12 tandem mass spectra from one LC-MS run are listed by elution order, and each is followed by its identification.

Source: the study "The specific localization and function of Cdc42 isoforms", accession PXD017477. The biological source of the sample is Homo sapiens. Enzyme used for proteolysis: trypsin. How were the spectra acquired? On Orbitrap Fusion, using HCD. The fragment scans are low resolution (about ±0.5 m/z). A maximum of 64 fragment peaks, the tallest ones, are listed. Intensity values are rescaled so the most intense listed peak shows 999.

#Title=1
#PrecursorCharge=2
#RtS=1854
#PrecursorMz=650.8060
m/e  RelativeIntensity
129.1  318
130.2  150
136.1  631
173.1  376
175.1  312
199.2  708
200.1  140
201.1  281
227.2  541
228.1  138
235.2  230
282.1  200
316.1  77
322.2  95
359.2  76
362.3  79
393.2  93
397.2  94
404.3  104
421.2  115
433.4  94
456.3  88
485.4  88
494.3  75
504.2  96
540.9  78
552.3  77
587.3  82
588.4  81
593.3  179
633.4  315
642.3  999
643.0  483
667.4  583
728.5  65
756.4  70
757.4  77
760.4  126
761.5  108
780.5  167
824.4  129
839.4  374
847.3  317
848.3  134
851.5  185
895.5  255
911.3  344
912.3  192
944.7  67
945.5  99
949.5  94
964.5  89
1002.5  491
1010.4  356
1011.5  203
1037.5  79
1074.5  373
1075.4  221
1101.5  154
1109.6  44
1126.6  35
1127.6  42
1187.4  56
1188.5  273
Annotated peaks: 136.1 immonium Y, 175.1 y1, 199.2 a2, 227.2 b2, 322.2 y2, 362.3 a3, 421.2 y3, 456.3 y8^2+, 587.3 b5-18, 593.3 y5, 824.4 y7, 911.3 y8, 912.3 y8 isotope, 1074.5 y9, 1075.4 y9 isotope, 1109.6 b10-17, 1126.6 b10, 1187.4 y10
Match: ILYSQCGDVM[+15.9949]R
Conf.: good, 90%

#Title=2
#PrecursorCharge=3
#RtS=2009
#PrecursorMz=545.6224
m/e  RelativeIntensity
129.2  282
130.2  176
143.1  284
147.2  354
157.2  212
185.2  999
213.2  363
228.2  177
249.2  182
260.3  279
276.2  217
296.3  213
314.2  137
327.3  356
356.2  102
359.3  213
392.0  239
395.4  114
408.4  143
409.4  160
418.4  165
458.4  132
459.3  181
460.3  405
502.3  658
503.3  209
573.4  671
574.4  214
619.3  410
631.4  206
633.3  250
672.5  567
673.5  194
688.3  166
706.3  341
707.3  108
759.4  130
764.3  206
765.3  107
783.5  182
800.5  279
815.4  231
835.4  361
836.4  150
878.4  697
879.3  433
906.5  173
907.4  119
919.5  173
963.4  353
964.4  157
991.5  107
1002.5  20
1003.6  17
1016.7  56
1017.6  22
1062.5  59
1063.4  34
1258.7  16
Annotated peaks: 129.2 y1-18, 147.2 y1, 260.3 y2, 314.2 b3-17, 359.3 y3, 392.0 y7-18^2+, 409.4 b8-18^2+, 418.4 b8^2+, 459.3 b4, 460.3 y4, 573.4 y5, 574.4 y5 isotope, 619.3 b6, 672.5 y6, 673.5 y6 isotope, 688.3 b13^2+ or b7-18, 706.3 b7, 707.3 b7 isotope, 783.5 y7-17, 800.5 y7, 835.4 b8, 836.4 b8 isotope, 963.4 b9, 964.4 b9 isotope, 1016.7 y9, 1017.6 y9 isotope, 1062.5 b10, 1063.4 b10 isotope, 1258.7 b12-18
Match: SRSQGCSEQVLTVLK
Conf.: good, 90%

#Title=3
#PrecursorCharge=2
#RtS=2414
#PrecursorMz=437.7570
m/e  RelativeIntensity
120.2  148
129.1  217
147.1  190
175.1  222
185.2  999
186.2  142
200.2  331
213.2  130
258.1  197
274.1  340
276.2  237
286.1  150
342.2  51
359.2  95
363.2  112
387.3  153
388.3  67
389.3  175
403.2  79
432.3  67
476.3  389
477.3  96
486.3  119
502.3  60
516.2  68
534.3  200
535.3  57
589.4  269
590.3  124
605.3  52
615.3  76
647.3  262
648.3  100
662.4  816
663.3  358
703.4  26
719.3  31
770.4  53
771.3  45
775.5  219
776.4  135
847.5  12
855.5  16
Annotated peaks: 129.1 y1-18, 147.1 y1, 185.2 a2, 213.2 b2, 605.3 y5, 615.3 b6, 662.4 y6, 663.3 y6 isotope, 775.5 y7, 776.4 y7 isotope
Match: VLGCELLK
Conf.: good, 90%

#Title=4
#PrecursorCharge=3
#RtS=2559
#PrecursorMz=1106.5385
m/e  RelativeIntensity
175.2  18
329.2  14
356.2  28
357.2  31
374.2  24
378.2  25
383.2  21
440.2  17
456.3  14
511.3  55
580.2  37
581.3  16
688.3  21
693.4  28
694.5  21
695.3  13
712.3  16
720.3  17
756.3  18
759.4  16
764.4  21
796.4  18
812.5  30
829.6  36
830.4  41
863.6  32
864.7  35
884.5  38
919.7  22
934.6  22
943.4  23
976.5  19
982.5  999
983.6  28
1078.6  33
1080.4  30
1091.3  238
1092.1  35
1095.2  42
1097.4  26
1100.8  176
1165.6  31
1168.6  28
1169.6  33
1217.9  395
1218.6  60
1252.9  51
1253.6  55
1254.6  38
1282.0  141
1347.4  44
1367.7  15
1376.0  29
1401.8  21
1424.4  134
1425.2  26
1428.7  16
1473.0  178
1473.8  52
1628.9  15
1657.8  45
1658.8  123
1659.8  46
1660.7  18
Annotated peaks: 175.2 y1, 356.2 b4-18, 357.2 b4-17, 374.2 b4, 756.3 b8, 884.5 b10, 982.5 y34^3+, 1078.6 b26-18^2+, 1091.3 y25^2+, 1100.8 precursor-18^3+, 1217.9 y28^2+, 1282.0 y30^2+, 1347.4 y31^2+, 1376.0 y32^2+, 1424.4 y33^2+, 1473.0 y34^2+
Match: QSGTPPGMGAPGVPGAAGVGGAGGREPSTASGGGQLNR
Conf.: good, 90%
Modified residues: none; Precursor error: -0.9 ppm; Share of listed intensity explained: 63%

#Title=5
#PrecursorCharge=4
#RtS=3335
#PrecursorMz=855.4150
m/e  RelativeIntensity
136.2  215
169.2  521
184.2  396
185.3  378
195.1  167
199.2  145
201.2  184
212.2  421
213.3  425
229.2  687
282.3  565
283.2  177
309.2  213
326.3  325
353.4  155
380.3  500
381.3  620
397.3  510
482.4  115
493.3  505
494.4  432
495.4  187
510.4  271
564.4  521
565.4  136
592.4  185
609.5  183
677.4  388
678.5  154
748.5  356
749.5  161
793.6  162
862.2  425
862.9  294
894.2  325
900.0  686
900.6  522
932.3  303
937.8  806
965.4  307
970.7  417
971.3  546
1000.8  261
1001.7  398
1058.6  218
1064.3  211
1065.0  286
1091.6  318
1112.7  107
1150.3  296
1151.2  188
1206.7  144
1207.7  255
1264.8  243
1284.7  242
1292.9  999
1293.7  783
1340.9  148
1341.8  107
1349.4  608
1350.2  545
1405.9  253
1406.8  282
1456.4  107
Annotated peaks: 136.2 immonium Y, 199.2 b4^2+, 201.2 a2, 212.2 b2-17, 229.2 b2, 309.2 b3-17, 326.3 b3, 380.3 b4-17, 397.3 b4, 482.4 a5 or y9^2+, 493.3 y4, 510.4 b5, 564.4 y5, 565.4 y5 isotope, 592.4 b6-17, 609.5 b6, 677.4 y6, 678.5 y6 isotope, 748.5 y7, 749.5 y7 isotope, 793.6 y15^2+, 862.2 y24^3+, 900.0 y25^3+, 932.3 y17^2+, 937.8 y26^3+, 970.7 y27^3+, 1000.8 y18^2+, 1064.3 y30^3+, 1091.6 y11, 1112.7 y20-18^2+, 1150.3 y21^2+, 1206.7 y12, 1292.9 y24^2+, 1349.4 y25^2+, 1405.9 y26^2+
Match: NNPAIVIIGNNGQIHYDHQNDGASQALASCQR
Conf.: good, 90%

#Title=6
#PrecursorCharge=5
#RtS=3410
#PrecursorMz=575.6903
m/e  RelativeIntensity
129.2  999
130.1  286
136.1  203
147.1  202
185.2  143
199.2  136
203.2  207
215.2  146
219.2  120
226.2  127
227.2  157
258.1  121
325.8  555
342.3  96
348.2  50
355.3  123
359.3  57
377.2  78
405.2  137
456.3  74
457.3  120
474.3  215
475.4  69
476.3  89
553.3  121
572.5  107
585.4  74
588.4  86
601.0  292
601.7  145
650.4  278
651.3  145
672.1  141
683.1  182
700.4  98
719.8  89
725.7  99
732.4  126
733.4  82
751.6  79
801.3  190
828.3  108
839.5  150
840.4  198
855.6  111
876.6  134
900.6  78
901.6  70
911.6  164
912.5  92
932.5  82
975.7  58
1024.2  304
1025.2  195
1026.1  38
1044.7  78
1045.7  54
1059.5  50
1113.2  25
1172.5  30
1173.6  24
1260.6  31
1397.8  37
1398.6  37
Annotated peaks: 129.2 y1-18, 136.1 immonium Y, 147.1 y1, 325.8 y6^2+, 359.3 b3, 456.3 b4-18, 457.3 b4-17, 474.3 b4, 475.4 b4 isotope, 553.3 y5, 572.5 precursor-18^5+, 650.4 y6, 651.3 y6 isotope, 700.4 b6, 801.3 y20^3+, 828.3 b21^3+ or b7, 839.5 y21^3+, 911.6 y15^2+, 932.5 y8-18, 975.7 y16^2+, 1024.2 y17^2+, 1044.7 b17^2+, 1113.2 b18^2+
Match: KMVDPEKPQLGMIDRWYHPGCFVK
Conf.: good, 90%

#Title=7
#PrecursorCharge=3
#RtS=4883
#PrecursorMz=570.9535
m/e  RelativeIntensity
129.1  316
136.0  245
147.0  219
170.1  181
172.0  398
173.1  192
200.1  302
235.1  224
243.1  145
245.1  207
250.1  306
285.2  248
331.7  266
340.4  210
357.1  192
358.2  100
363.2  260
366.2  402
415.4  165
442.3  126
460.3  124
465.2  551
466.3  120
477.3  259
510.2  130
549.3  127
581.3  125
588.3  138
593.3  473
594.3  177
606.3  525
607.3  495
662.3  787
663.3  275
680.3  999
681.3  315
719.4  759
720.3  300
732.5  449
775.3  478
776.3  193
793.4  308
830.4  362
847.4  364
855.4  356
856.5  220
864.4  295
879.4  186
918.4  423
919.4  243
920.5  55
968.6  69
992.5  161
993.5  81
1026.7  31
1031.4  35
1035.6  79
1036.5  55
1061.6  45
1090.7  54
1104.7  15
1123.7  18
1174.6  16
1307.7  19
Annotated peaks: 129.1 y1-18, 147.0 y1, 250.1 y2, 363.2 y3, 366.2 b3, 415.4 y7-18^2+, 465.2 b4, 466.3 b4 isotope, 477.3 y4, 588.3 y5-18, 593.3 b5, 594.3 b5 isotope, 606.3 y5, 662.3 b6-18, 680.3 b6, 681.3 b6 isotope, 719.4 y6, 720.3 y6 isotope, 775.3 b7-18, 776.3 b7-18 isotope, 793.4 b7, 847.4 y7, 864.4 b8, 918.4 y8, 919.4 y8 isotope, 992.5 b9, 993.5 b9 isotope, 1031.4 y9
Match: [+42.0106]-ADHVQSLAQLENLCK
Conf.: good, 90%

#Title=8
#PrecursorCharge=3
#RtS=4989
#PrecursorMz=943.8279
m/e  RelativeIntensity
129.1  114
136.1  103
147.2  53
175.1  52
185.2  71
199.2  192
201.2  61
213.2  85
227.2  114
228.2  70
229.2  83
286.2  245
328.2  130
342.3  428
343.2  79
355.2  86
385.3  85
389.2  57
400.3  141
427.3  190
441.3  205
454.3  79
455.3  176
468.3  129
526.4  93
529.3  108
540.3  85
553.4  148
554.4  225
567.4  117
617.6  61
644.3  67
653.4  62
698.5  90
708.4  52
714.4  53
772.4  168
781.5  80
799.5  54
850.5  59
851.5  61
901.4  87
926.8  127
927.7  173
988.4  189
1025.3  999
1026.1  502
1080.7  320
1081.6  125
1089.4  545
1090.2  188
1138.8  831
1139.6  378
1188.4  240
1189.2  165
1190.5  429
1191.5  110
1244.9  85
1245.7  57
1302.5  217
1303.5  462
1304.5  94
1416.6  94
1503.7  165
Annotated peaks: 129.1 y1-18, 147.2 y1, 199.2 a2, 227.2 b2, 342.3 b3, 427.3 a4, 455.3 b4, 526.4 a5, 554.4 b5, 644.3 y11^2+, 653.4 b6, 772.4 b14^2+, 781.5 b7, 850.5 a8, 926.8 y16^2+, 1025.3 y18^2+, 1089.4 y19^2+, 1138.8 y20^2+, 1188.4 y21^2+, 1244.9 y22^2+, 1302.5 y23^2+
Match: LLDLVVQPVPRPSQCSEFIQQSSMK
Conf.: good, 90%

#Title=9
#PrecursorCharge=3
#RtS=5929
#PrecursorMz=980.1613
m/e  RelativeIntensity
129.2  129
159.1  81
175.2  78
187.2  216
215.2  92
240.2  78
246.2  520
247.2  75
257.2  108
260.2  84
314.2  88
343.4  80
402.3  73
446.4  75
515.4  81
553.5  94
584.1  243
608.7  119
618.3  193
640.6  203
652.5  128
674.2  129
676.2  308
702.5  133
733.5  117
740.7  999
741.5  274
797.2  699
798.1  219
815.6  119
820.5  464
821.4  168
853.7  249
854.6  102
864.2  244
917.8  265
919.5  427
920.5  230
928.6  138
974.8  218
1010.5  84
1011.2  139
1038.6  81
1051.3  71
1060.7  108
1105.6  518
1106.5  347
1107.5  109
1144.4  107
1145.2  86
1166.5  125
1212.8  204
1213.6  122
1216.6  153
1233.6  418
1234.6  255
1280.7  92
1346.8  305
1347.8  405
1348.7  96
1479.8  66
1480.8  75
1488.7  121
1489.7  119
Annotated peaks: 159.1 immonium W, 175.2 y1, 240.2 b2-18, 246.2 y2, 343.4 y3-18, 515.4 b5, 553.5 y9^2+, 584.1 b10^2+, 618.3 y5, 640.6 b11^2+, 652.5 b6, 674.2 b17^3+ or y11^2+, 676.2 b12^2+, 733.5 y6, 740.7 b13^2+, 797.2 b14^2+, 820.5 y7, 853.7 b15^2+, 917.8 b16^2+, 919.5 y8, 920.5 y8 isotope, 1010.5 b17^2+ or a9, 1038.6 b9, 1105.6 y9, 1106.5 y9 isotope, 1144.4 y19^2+, 1166.5 b10, 1212.8 y20^2+, 1216.6 y10-17 or b21-18^2+, 1233.6 y10, 1234.6 y10 isotope, 1280.7 b22-18^2+, 1346.8 y11, 1479.8 b13, 1480.8 b13 isotope
Match: KESVAHWEAQIAEIIQWVSDEKDAR
Conf.: firm, 99%
Modified residues: none; Precursor error: -0.0 ppm; Share of listed intensity explained: 68%

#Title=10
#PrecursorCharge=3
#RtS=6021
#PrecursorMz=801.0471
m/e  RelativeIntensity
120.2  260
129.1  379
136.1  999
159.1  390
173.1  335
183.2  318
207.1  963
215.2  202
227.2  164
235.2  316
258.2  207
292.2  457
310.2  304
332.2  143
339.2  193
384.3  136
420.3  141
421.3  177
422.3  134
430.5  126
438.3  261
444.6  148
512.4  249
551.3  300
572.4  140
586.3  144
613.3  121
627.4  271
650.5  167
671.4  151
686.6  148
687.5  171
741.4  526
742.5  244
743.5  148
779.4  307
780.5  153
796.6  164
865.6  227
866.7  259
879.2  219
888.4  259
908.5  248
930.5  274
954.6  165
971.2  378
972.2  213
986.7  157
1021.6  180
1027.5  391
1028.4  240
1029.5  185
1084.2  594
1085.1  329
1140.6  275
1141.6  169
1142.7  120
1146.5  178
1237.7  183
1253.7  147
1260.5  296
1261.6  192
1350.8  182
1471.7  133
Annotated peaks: 129.1 y1-18, 136.1 immonium Y, 207.1 a2, 235.2 b2, 292.2 b3, 310.2 y2, 420.3 y3-18, 438.3 y3, 551.3 y4, 650.5 y5, 741.4 y12^2+, 779.4 y6, 780.5 y6 isotope, 908.5 y7, 954.6 y16^2+, 1021.6 y8, 1084.2 y19^2+, 1146.5 b11-18, 1237.7 y10, 1350.8 y11
Match: AYGAMVSCHMLSELEEVIQYK
Conf.: good, 90%

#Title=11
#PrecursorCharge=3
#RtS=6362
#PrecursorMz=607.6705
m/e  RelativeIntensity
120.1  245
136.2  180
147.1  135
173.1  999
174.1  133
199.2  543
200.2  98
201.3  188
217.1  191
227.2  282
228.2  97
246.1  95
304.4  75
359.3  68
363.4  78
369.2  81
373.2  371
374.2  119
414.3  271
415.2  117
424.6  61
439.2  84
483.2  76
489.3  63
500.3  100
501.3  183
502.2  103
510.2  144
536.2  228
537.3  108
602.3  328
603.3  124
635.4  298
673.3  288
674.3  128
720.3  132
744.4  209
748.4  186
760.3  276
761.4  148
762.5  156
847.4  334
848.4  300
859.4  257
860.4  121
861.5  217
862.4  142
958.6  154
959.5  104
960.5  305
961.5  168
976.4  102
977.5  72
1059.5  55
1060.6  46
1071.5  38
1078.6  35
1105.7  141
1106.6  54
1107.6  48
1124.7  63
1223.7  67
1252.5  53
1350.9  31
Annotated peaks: 120.1 immonium F, 136.2 immonium Y, 147.1 y1, 199.2 a2, 227.2 b2, 246.1 y2, 414.3 y4, 424.6 y9^2+, 483.2 y5-18, 501.3 y5, 602.3 y6, 603.3 y6 isotope, 673.3 y7, 674.3 y7 isotope, 744.4 y8 or b6-18, 762.5 b6, 847.4 y9, 861.5 b7, 862.4 b7 isotope, 960.5 y10, 961.5 y10 isotope, 1350.9 y13
Match: ILPFQYVLCAATSPAVK
Conf.: good, 90%

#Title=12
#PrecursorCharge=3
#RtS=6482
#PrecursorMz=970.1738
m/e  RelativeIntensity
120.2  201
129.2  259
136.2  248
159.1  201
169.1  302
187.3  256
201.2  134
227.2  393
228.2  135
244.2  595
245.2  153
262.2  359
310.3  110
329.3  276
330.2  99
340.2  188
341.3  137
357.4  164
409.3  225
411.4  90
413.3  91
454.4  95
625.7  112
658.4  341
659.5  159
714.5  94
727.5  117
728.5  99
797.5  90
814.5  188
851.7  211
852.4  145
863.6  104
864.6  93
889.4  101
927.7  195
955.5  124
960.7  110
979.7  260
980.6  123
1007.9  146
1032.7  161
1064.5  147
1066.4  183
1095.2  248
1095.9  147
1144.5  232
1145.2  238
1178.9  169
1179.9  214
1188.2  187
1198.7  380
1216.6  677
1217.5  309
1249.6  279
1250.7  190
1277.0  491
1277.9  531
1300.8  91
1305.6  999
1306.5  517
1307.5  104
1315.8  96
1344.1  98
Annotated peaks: 120.2 immonium F, 129.2 y1-18, 159.1 a2, 169.1 b2-18, 187.3 b2, 201.2 y2-17, 244.2 b3, 357.4 b4, 454.4 b5, 658.4 y6, 659.5 y6 isotope, 851.7 y24^3+, 889.4 y25^3+, 979.7 y9, 980.6 y9 isotope, 1178.9 y22^2+, 1277.0 y24^2+
Match: SVGIPVLCLNSVDDVFSPSHAIPIETAK
Conf.: good, 90%